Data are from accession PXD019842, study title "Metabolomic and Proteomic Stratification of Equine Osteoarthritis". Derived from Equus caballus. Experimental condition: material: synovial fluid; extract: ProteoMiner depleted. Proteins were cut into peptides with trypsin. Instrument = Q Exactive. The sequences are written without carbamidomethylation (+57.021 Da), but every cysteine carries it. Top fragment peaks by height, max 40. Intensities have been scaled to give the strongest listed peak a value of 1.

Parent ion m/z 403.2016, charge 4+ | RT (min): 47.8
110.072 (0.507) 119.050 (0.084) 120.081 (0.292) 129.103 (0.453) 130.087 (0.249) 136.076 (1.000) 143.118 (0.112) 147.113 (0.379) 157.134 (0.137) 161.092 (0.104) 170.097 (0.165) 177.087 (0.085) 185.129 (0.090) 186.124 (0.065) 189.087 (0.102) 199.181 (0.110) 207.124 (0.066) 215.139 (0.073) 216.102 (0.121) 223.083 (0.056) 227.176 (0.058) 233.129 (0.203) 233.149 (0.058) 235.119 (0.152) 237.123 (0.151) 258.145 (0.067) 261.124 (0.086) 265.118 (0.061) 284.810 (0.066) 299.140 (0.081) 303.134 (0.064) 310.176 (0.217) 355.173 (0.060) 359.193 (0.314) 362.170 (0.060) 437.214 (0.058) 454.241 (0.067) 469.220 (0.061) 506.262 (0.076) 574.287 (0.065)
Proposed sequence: PYTFHPHGVTYYK (0.99)
Cleavages seen: 7 of 12 | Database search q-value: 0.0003 | Protein match: Ceruloplasmin (CP, F6PQ46) | Taxon: Equus caballus | Neutral mass: 1608.777 Da
Fragment ions: immonium Y = 136.076, immonium H = 110.072, y1-H2O = 129.103, y1 = 147.113, immonium F = 120.081, y1-NH3 = 130.087, y2 = 310.176, a2 = 233.129, int(HP) = 235.119, y3 2+ = 237.123, b2 = 261.124, int(GVT) = 258.145, int(HP-CO) = 207.124, y4 = 574.287, int(YT) = 265.118, b8 2+ = 469.220, b3 = 362.170